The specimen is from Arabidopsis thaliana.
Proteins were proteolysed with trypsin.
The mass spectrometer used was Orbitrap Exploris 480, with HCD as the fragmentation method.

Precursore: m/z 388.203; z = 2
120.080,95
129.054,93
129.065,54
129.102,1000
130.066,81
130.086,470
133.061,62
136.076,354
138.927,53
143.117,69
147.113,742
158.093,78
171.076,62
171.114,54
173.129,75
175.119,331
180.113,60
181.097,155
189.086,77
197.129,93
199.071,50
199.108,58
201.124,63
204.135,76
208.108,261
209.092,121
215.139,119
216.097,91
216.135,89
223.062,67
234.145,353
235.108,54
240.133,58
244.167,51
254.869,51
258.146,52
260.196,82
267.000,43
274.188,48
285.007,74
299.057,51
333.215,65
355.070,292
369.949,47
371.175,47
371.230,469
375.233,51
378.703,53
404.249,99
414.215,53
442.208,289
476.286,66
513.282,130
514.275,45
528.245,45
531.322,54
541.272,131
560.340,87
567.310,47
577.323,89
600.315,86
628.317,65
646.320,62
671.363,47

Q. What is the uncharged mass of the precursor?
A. 774.391 Da [(m/z − 1.00728) × 2].

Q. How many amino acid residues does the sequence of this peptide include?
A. Residues: 7.

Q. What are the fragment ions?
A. y1 +K (147.113); y2 +S (234.145); y3 +V (333.215); y4 +A (404.249); y5 +Y (567.310); b2 +(pyro)-QP (209.092); y1-H2O (129.102); y1-NH3 (130.086); y2-H2O (216.135); a2 (181.097); internal-AVS-H2O (240.133); internal-AVS (258.146); imm(Y) (136.076)

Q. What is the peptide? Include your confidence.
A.
1. (pyro)-QPYAVSK: 0.99

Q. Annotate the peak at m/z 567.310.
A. The signal at m/z 567.310 corresponds to y5, namely the last 5 residues (YAVSK), charge 1+.

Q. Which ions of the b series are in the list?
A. b2.